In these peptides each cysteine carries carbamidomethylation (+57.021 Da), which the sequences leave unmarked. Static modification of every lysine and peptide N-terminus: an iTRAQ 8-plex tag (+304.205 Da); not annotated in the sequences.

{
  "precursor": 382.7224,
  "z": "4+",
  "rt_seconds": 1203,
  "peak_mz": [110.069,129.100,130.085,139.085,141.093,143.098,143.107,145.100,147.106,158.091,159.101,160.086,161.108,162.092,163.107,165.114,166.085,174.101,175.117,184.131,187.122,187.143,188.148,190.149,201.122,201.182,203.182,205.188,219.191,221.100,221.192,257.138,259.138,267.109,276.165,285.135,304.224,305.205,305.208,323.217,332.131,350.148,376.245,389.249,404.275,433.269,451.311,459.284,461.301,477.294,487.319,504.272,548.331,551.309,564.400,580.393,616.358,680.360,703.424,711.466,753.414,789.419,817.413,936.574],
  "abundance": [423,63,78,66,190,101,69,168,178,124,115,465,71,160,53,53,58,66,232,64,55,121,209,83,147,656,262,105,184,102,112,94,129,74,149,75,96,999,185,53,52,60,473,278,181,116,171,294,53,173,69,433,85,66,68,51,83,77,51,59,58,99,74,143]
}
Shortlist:
#1 VM[Oxidation]EHFIK, fairly high, 90%
Modifications: oxidation on M2; Theoretical neutral mass: 1526.8740 Da; Precursor mass error: -8.9 ppm; Intensity explained: 16%; Bonds covered: 6 of 6; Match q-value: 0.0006; Protein's organism: Mus musculus; Precursor neutral mass: 1526.860 Da
Peak assignments:
- 110.069: immonium H
- 305.208: whole tag
- 404.275: b1
- 451.311: y1
- 487.319: b2-64
- 551.309: b2
- 564.400: y2
- 616.358: b3-64
- 680.360: b3
- 711.466: y3
- 753.414: b4-64
- 789.419: a4
- 817.413: b4

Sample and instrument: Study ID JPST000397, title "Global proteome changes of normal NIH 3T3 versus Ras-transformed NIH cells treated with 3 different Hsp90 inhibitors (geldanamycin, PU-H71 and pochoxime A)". Species sampled: Mus musculus. Protein digestion was performed with trypsin. What were the spectra measured on? TripleTOF 5600.